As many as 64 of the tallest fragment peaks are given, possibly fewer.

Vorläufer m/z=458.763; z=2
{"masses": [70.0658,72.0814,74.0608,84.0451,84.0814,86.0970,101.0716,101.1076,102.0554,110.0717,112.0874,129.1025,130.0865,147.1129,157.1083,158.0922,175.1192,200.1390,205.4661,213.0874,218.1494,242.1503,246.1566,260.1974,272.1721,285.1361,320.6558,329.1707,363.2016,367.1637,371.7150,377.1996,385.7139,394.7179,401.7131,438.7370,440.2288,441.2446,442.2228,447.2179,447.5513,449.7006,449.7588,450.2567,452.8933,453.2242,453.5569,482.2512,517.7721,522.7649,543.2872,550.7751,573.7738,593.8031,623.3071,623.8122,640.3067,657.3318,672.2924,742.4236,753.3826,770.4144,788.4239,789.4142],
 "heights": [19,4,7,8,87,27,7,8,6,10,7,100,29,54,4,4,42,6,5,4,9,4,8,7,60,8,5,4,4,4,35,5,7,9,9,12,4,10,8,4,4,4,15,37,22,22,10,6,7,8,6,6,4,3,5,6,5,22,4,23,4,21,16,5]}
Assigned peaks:
* 147.1129 = y1
* 260.1974 = y2
* 788.4239 = y6
* 394.7179 = y6(2+)
* 543.2872 = b4
* 657.3318 = b5
* 329.1707 = b5(2+)
* 770.4144 = b6
* 385.7139 = b6(2+)
* 129.1025 = y1-H2O
* 130.0865 = y1-NH3
* 640.3067 = b5-NH3
* 320.6558 = b5-NH3(2+)
* 753.3826 = b6-NH3
* 377.1996 = b6-NH3(2+)
* 101.1076 = a1
* 742.4236 = a6
* 449.7588 = precursor-H2O(2+)
* 450.2567 = precursor-NH3(2+)
* 84.0451 = imm E-H2O
* 84.0814 = imm K-NH3
* 86.0970 = imm L/I
* 102.0554 = imm E
* 112.0874 = imm R-NH3
Best match: KREENLK
P(correct): 90%
Monoisotopic mass: 915.5138 Da
Backbone bonds with an ion: 4 of 6
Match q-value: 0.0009
Species: Homo sapiens

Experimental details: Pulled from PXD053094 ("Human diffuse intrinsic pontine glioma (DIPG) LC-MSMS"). Organism(s): Homo sapiens. Recorded for this sample: material: anti-Flag immunoprecipitate from whole-cell lysate; extract: Flag affinity pull-down, SDS-PAGE gel bands. The proteins underwent trypsin digestion. MS instrument: Q Exactive HF | fragmentation: HCD.